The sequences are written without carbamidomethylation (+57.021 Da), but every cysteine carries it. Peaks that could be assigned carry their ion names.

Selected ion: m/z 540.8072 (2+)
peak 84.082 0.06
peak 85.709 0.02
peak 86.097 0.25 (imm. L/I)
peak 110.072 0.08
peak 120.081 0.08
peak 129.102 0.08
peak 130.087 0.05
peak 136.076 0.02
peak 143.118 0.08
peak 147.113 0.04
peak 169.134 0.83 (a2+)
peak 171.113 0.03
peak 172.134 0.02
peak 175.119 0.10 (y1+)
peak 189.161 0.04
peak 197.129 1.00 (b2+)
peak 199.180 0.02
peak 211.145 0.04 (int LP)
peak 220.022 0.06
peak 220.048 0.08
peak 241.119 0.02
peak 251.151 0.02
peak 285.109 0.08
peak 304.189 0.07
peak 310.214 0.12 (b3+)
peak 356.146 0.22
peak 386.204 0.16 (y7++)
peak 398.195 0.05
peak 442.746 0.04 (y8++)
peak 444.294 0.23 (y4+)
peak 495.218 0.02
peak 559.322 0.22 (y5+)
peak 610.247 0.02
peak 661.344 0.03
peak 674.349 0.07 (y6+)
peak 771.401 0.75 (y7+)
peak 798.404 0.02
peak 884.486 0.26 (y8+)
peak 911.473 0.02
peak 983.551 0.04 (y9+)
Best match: PVLPDDGVLR
Posterior probability: 99%
Modified residues: none; Formula: C48H81N13O15; Monoisotopic mass: 1079.5975 Da; Precursor mass error: +2.2 ppm; Explained intensity: 76%; Cleavages seen: 7 of 9; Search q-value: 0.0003; Source protein: Glutathione S transferase O3 (GstO3, Q9VSL2); Protein's organism: Drosophila melanogaster; Observed mass: 1079.600 Da; Order not shown by the fragments: G7-L9

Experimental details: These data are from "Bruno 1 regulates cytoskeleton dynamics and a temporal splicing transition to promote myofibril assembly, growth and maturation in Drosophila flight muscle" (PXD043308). This sample is of Drosophila melanogaster origin. Recorded for this sample: material: flight muscle. The proteins were cleaved with trypsin. Instrument = Q Exactive HF; fragmentation = HCD.